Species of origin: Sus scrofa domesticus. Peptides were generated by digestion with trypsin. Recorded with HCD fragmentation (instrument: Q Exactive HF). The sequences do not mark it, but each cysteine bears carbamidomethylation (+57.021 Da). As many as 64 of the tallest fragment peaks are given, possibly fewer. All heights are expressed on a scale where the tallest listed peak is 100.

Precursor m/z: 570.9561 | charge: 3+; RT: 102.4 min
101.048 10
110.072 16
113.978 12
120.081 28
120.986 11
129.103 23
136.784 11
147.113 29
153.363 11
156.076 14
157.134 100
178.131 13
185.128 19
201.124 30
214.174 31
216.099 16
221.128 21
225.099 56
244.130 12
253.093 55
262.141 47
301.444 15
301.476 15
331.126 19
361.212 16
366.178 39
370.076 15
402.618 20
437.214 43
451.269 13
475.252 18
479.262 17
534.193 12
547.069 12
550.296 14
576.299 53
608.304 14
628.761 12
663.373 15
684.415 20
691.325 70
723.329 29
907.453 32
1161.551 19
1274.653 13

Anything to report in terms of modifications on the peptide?
Yes, the peptide has deamidation on N3.

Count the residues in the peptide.
It contains 15 residues.

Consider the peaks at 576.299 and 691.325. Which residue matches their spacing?
The spacing of 115.026 matches aspartate (D), whose residue mass is 115.027.

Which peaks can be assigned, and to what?
157.134  a2
691.325  y6
225.099  internal N[+0.9840]H-CO
253.093  internal N[+0.9840]H
576.299  y5
262.141  y2
437.214  b4
366.178  internal IN[+0.9840]H
907.453  b8
147.113  y1
129.103  y1-H2O
185.128  b2
331.126  internal DTN
1161.551  y10
475.252  y4
479.262  internal IN[+0.9840]HI
216.099  internal TN
110.072  immonium H
361.212  y3
663.373  b6
550.296  b5
1274.653  y11
244.130  y2-H2O

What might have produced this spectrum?
1. AIN[+0.9840]HILEDLDTNVDK (confidence 0.95)